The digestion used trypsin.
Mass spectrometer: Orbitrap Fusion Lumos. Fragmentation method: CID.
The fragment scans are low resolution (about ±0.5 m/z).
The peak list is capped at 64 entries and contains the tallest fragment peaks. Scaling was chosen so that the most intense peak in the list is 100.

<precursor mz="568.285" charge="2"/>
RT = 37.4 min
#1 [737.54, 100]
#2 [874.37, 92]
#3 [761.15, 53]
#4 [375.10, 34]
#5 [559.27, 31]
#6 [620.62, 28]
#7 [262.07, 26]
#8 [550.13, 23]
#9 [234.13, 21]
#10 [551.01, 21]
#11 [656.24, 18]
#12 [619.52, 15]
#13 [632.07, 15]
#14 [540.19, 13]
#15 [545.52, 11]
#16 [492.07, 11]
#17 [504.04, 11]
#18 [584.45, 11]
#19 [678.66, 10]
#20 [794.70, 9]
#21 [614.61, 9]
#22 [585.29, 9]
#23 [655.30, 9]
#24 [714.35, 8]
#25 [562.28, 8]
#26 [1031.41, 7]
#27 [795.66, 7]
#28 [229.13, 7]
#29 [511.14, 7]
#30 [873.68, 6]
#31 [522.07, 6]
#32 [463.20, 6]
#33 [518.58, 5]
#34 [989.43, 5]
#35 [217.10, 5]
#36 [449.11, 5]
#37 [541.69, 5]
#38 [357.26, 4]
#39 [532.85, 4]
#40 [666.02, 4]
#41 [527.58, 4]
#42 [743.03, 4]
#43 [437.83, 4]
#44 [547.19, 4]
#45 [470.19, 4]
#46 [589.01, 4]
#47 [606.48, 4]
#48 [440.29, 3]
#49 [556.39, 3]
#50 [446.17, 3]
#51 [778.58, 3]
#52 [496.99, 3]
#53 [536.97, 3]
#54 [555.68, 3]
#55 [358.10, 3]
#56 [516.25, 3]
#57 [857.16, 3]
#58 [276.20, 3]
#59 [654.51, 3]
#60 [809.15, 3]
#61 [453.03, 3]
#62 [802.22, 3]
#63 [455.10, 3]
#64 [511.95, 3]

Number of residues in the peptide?
A total of 9 residues.

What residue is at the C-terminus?
Lysine, i.e. K.

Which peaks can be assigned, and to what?
761.15 [y6]; 874.37 [y7 +I]; 989.43 [b8]; 234.13 [a2]; 262.07 [y2 or b2]; 375.10 [y3 or b3]; 504.04 [y4 or b4]; 632.07 [b5 or y5]; 559.27 [precursor-H2O++]

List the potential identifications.
NFIEQEIDK
Probability: 99%

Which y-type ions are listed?
y6 and y7.

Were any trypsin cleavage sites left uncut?
Missed cleavages: none.

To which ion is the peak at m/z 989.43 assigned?
Peak m/z 989.43 -> b8: the first 8 residues (NFIEQEID), charge 1+.

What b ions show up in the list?
b8.